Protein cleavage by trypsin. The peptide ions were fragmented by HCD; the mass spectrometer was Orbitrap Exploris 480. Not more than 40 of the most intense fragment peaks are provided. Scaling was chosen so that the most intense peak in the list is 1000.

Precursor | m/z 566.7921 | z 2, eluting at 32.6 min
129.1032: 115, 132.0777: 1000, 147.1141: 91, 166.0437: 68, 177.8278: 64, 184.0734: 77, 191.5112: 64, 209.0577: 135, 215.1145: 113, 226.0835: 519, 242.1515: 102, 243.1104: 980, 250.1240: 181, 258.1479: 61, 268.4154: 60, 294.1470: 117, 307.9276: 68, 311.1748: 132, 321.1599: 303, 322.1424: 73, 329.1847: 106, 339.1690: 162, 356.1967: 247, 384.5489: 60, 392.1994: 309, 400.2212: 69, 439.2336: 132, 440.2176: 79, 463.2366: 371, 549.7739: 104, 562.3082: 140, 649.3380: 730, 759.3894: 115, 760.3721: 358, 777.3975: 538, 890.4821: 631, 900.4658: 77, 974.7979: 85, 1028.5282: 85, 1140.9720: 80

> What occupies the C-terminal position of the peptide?
Lysine, i.e. K.

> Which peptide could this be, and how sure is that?
NQLQSVAAACK - almost certain, 99%

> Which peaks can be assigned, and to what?
m/z 147.1141: y1
m/z 250.1240: y2
m/z 321.1599: y3
m/z 392.1994: y4
m/z 463.2366: y5
m/z 562.3082: y6
m/z 649.3380: y7
m/z 777.3975: y8
m/z 890.4821: y9
m/z 243.1104: b2
m/z 356.1967: b3
m/z 129.1032: y1-18
m/z 759.3894: y8-18
m/z 760.3721: y8-17
m/z 226.0835: b2-17
m/z 339.1690: b3-17
m/z 215.1145: a2
m/z 242.1515: internal-QL
m/z 258.1479: internal-SVA
m/z 311.1748: internal-LQS-18
m/z 329.1847: internal-LQS

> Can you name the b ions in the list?
b2 and b3.